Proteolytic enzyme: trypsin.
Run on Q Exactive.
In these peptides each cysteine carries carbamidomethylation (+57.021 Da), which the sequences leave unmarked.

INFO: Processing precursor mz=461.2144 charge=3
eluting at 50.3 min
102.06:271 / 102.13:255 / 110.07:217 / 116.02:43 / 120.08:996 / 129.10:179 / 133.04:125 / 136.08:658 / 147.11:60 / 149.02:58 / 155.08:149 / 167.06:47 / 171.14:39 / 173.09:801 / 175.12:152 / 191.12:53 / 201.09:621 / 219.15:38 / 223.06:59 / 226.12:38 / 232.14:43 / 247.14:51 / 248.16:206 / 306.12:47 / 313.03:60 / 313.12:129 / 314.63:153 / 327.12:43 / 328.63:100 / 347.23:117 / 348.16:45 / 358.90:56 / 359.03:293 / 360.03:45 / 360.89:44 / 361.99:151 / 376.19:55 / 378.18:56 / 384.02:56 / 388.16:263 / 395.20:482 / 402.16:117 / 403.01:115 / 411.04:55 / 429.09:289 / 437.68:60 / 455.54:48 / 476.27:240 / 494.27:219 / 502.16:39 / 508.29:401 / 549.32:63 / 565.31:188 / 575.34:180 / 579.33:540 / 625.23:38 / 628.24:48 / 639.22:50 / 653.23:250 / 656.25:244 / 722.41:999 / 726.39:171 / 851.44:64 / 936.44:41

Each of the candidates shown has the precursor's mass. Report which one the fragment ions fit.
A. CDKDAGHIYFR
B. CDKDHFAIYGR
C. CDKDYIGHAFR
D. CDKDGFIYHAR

The answer is B.

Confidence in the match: 0.99
Peak identities: 110.07: Imm-H, 120.08: Imm-F, 133.04: a_1+, 136.08: Imm-Y, 175.12: y_1+, 232.14: y_2+, 328.63: b_5++, 378.18: y_3-NH3+, 395.20: y_3+, 402.16: b_6++, 437.68: b_7++, 455.54: p-NH3+++, 502.16: b_4-NH3+, 508.29: y_4+, 579.33: y_5+, 639.22: b_5-NH3+, 656.25: b_5+, 726.39: y_6+